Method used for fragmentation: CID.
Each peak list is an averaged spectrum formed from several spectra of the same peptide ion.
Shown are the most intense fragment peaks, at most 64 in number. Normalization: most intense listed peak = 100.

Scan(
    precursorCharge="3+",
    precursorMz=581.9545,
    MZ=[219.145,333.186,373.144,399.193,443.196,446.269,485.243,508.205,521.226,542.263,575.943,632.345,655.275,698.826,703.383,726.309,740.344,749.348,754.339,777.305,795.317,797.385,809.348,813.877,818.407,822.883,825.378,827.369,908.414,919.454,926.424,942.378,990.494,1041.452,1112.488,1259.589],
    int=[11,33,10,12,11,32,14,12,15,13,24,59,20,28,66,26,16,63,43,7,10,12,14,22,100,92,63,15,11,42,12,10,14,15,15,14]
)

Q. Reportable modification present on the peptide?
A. Modifications to report: none.

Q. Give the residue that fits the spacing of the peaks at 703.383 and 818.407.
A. Delta = 115.024; match: aspartate (D) (residue mass 115.027).

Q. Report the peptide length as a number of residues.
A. 15 residues.

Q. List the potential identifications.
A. VFTHGPDATDAWLWK
Confidence: confident

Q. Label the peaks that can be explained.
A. 333.186 y_2, 446.269 y_3, 632.345 y_4, 703.383 y_5, 818.407 y_6, 919.454 y_7, 990.494 y_8, 1259.589 y_11, 698.826 y_12 2+, 749.348 y_13 2+, 822.883 y_14 2+, 485.243 b_4, 542.263 b_5, 754.339 b_7, 825.378 b_8, 926.424 b_9, 1041.452 b_10, 521.226 b_10 2+, 1112.488 b_11, 740.344 y_13-H2O 2+, 813.877 y_14-H2O 2+, 908.414 b_9-H2O, 219.145 a_2, 797.385 a_8, 575.943 p-H2O 3+, 373.144 int. DAW, 443.196 int. FTHG

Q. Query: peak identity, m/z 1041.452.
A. m/z 1041.452: b_10, the first 10 residues (VFTHGPDATD), charge 1+.

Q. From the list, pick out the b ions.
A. b4, b5, b7, b8, b9, b10 and b11.